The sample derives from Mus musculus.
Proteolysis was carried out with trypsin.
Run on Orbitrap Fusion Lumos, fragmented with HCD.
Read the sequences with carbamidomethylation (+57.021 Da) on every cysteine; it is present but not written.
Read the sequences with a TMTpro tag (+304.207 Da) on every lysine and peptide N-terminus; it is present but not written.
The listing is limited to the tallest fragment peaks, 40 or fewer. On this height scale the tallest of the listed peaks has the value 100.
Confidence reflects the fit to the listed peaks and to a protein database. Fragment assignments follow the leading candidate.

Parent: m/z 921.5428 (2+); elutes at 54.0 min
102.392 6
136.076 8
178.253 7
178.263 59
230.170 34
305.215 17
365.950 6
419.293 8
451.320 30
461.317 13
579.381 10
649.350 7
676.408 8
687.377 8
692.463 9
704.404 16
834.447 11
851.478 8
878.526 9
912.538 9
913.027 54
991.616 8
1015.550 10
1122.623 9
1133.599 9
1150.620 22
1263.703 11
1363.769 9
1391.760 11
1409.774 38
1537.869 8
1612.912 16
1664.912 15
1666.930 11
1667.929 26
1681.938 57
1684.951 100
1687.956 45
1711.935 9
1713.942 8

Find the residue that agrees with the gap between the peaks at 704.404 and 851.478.
The gap equals 147.074 and corresponds to phenylalanine (F), which has a residue mass of 147.068.

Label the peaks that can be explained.
whole tag 305.22
y1 451.32
b1 461.32
y2 579.38
a3 676.41
b3-NH3 687.38
y3 692.46
b3 704.40
b4-NH3 834.45
b4 851.48
y5 878.53
p-H2O²⁺ 912.54
p-NH3²⁺ 913.03
y6 991.62
a7 1122.62
b7-NH3 1133.60
b7 1150.62
b8 1263.70
y9-H2O 1363.77
b9 1391.76

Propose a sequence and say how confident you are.
RNEFLGELQK
Reliability: 99%